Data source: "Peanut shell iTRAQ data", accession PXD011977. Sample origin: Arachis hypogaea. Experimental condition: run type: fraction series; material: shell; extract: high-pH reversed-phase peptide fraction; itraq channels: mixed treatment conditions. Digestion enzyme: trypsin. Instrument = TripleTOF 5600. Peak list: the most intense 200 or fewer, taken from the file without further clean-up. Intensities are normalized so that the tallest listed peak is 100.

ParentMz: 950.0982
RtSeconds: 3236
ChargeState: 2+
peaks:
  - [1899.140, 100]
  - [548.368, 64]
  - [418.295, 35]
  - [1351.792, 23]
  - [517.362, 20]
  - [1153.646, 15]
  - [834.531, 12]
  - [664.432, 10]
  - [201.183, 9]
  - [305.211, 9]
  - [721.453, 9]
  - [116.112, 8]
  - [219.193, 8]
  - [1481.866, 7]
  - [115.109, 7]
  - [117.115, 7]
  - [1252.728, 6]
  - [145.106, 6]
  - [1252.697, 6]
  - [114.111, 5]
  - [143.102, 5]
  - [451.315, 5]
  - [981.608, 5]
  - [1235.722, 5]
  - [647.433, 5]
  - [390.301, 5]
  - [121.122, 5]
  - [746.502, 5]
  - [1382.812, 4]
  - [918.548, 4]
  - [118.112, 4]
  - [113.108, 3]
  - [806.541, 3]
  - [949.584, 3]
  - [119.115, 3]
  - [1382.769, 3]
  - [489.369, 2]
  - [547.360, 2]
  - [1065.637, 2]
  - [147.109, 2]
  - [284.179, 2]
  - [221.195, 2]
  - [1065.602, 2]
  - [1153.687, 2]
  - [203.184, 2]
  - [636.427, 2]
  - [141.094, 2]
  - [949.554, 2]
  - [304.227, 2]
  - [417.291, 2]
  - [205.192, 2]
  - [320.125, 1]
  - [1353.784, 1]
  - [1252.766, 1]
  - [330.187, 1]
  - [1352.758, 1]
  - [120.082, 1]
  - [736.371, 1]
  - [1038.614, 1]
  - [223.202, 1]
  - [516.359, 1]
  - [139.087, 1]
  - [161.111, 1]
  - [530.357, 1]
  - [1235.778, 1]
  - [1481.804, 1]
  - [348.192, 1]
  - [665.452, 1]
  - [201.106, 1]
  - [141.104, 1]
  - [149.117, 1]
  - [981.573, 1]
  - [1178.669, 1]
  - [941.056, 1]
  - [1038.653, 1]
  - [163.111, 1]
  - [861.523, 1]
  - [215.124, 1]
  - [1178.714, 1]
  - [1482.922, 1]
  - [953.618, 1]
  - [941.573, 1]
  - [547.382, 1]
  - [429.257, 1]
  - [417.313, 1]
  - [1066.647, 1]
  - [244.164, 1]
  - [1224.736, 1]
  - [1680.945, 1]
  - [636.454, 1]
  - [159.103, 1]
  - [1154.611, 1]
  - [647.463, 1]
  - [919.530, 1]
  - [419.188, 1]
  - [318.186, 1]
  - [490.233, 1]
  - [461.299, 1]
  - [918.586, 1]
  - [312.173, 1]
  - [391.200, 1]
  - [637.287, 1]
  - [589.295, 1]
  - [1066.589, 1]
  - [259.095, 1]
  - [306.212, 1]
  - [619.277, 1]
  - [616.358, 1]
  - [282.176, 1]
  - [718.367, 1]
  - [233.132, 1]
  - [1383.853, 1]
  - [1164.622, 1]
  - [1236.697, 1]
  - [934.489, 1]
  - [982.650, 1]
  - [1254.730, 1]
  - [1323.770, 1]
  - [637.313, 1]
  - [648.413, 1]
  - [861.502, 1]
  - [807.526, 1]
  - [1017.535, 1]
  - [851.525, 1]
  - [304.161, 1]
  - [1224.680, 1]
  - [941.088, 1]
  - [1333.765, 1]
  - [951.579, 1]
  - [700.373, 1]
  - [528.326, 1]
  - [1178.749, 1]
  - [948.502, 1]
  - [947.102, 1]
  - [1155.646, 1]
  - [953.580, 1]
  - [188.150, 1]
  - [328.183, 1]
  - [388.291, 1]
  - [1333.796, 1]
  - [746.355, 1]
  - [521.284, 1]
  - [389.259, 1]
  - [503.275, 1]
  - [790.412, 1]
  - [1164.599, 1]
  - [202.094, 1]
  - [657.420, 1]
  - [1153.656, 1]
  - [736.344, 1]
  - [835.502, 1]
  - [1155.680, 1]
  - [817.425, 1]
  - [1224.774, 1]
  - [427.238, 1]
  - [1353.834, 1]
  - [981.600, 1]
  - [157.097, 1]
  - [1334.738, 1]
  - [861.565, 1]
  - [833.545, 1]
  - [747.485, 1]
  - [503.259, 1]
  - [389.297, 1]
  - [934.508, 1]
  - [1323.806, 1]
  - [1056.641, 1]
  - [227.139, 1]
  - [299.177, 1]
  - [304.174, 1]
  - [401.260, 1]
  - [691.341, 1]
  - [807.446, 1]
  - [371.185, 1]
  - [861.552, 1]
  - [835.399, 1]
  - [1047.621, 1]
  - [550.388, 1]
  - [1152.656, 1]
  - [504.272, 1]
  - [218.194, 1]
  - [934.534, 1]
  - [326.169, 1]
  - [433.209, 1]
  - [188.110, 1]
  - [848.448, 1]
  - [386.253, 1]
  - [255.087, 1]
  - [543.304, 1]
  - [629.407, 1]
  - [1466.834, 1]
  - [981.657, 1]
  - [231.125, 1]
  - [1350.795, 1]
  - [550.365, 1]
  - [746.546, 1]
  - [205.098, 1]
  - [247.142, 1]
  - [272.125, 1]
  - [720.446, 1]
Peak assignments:
113.108  reporter ion
114.111  reporter ion
115.109  reporter ion
116.112  reporter ion
117.115  reporter ion
118.112  reporter ion
119.115  reporter ion
121.122  reporter ion
205.098  int(FG)
247.142  int(VF)
272.125  int(GDV)
305.211  tag ion
306.212  tag ion M+1
320.125  int(FGD)
390.301  a1
418.295  b1
419.188  int(FGDV)
433.209  int(LFGD)
451.315  y1
489.369  a2
517.362  b2
530.357  y2-18
548.368  y2
636.427  a3
647.433  y3
664.432  b3
721.453  b4
746.502  y4
806.541  a5
834.531  b5
861.523  y5
918.548  y6
941.056  p-18^2+
941.573  p-17^2+
981.608  b6
1038.614  b7
1047.621  y7-18
1065.637  y7
1066.647  y7 M+1
1153.646  b8
1178.714  y8
1235.722  y9
1252.728  b9
1333.765  b10-18
1351.792  b10
1382.812  y10
1481.866  y11
1899.140  p
Interpretation: (+304.21)-IVFGLFGDVVPK(+304.21) - confident
Mods: an iTRAQ 8-plex tag on the N-terminus and an iTRAQ 8-plex tag on K12; Formula: C78[13C]14H147N19[15N]2O21; Mass error: +17.2 ppm; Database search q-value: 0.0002; Precursor neutral mass: 1898.182 Da